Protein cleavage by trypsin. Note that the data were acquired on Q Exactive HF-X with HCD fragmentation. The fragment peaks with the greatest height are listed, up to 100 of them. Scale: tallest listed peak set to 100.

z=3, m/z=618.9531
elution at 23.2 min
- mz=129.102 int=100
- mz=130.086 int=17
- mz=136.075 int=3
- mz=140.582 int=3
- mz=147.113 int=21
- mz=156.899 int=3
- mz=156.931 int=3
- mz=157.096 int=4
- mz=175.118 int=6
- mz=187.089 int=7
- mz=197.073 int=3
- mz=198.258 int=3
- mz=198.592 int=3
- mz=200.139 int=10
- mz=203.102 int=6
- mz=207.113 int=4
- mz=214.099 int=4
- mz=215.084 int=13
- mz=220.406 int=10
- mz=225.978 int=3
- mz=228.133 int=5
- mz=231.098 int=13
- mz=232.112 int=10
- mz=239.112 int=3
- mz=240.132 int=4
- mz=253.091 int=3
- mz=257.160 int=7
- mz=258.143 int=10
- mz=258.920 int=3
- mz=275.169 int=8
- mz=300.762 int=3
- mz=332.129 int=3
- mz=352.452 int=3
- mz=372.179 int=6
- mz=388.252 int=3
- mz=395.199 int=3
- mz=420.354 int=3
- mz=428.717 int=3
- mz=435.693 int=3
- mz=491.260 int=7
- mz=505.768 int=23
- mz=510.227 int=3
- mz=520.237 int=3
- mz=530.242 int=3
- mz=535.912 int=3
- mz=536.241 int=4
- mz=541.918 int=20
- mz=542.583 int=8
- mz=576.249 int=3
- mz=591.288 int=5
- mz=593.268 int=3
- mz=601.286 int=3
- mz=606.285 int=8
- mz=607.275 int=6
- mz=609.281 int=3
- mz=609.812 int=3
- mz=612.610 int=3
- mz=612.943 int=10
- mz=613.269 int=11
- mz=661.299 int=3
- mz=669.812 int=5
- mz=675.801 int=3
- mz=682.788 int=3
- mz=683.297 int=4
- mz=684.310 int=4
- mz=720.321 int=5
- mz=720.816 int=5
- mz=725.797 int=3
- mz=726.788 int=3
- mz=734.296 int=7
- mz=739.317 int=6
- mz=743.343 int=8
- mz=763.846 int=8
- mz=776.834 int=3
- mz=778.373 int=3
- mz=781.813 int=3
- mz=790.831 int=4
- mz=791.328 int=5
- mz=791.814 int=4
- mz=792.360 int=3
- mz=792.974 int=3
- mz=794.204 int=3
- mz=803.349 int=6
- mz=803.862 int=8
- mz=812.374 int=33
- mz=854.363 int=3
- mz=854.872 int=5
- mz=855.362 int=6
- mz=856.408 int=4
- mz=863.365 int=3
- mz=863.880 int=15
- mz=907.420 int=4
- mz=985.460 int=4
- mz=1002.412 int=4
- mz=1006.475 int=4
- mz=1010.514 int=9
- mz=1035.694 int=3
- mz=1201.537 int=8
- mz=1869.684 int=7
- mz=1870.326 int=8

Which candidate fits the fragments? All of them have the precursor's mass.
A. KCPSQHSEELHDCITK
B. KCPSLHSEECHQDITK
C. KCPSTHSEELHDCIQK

C

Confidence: almost certain
Annotation: 147.113 [y1]; 275.169 [y2]; 388.252 [y3]; 491.260 [y4]; 606.285 [y5]; 743.343 [y6]; 372.179 [y6^2]; 428.717 [y7^2]; 985.460 [y8]; 1201.537 [y10]; 601.286 [y10^2]; 669.812 [y11^2]; 720.321 [y12^2]; 763.846 [y13^2]; 812.374 [y14^2]; 541.918 [y14^3]; 863.880 [y15^2]; 576.249 [y15^3]; 232.112 [b2]; 435.693 [b8^2]; 682.788 [b12^2]; 734.296 [b13^2]; 790.831 [b14^2]; 854.872 [b15^2]; 129.102 [y1-H2O]; 130.086 [y1-NH3]; 257.160 [y2-H2O]; 258.143 [y2-NH3]; 661.299 [y11-NH3^2]; 803.349 [y14-H2O^2]; 803.862 [y14-NH3^2]; 855.362 [y15-NH3^2]; 214.099 [b2-H2O]; 215.084 [b2-NH3]; 725.797 [b13-NH3^2]; 612.943 [precursor-H2O^3]; 613.269 [precursor-NH3^3]; 510.227 [internal-PSTHS]; 720.816 [y12^2 isotope]; 791.328 [b14^2 isotope]